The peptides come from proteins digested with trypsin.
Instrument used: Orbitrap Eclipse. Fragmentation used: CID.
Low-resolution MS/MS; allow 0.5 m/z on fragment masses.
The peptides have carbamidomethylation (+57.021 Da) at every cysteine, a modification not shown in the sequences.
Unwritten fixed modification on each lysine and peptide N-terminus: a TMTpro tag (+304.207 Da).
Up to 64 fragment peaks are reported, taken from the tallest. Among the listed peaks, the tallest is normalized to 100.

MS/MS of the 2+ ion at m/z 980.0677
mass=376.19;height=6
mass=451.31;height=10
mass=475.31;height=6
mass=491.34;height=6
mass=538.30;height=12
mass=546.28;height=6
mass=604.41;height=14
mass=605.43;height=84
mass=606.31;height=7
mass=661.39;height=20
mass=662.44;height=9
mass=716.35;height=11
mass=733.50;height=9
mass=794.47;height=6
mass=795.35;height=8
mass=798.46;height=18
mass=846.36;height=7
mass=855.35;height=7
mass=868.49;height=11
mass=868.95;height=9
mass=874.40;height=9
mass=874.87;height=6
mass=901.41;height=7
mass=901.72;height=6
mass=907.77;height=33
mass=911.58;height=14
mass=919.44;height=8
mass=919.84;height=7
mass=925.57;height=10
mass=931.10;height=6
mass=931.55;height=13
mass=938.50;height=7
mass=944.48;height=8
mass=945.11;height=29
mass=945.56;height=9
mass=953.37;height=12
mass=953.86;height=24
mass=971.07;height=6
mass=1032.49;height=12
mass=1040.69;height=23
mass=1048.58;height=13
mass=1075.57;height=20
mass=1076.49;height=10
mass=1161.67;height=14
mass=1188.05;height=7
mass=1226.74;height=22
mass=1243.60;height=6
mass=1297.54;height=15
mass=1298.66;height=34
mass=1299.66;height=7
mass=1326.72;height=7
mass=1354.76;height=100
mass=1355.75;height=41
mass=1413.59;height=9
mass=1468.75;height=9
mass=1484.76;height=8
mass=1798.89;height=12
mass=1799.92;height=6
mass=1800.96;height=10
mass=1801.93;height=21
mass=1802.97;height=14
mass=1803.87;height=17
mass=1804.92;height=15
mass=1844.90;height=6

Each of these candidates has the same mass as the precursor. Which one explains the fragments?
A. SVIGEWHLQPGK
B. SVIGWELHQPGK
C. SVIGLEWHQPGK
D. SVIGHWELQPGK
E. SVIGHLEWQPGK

E fits best. b and y ions that find a matching peak: 12 for A, 11 for B, 11 for C, 14 for D and 16 for E.

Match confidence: almost certain, 99%
Identified fragments:
451.31 y(1)
604.41 b(3)
605.43 y(3)
606.31 y(3) iso1
661.39 b(4)
662.44 b(4) iso1
716.35 y(4)-NH3
733.50 y(4)
798.46 b(5)
901.41 y(5)-H2O
911.58 b(6)
919.44 y(5)
971.07 precursor-H2O^2+
1040.69 b(7)
1048.58 y(6)
1161.67 y(7)
1226.74 b(8)
1298.66 y(8)
1299.66 y(8) iso1
1326.72 a(9)
1354.76 b(9)
1355.75 y(9)
1468.75 y(10)